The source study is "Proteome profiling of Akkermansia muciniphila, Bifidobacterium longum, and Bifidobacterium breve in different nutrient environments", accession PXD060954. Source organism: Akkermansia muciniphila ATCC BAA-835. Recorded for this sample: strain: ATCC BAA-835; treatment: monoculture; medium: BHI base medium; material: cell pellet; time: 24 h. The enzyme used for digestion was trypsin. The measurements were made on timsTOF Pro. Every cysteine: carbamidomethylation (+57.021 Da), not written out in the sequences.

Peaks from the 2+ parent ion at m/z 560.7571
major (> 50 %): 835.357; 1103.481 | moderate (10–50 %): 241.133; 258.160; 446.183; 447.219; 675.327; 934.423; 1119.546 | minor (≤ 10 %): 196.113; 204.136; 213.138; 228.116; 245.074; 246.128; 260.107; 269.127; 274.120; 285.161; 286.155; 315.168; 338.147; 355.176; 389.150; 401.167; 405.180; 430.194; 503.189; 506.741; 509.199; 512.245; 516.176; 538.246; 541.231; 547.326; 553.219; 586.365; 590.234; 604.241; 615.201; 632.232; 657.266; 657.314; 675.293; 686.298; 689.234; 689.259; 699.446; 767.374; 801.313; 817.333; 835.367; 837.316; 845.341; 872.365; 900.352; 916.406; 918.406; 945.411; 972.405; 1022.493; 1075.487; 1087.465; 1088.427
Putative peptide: WVCIDNEGK (confidence 99%)
Mods: only the fixed ones | Theoretical neutral mass: 1119.5019 Da | Error: -2.0 ppm | Backbone bonds with an ion: 5 of 8 | Protein: alpha-L-fucosidase (Amuc_0392, B2UNB9) | Position in protein: 449-457 | Precursor neutral mass: 1119.500 Da | Residues whose order the peaks leave open: I4-D5, N6-E7, G8-K9
Annotation: 204.136 = y2, 246.128 = int CI-CO, 258.160 = a2, 260.107 = int VC, 274.120 = int CI, 286.155 = b2, 315.168 = y3-H2O, 389.150 = int CID, 430.194 = y4-NH3, 446.183 = b3, 447.219 = y4, 503.189 = int CIDN, 657.314 = y6-H2O, 675.327 = y6, 835.357 = y7, 900.352 = b7-NH3, 916.406 = y8-H2O, 934.423 = y8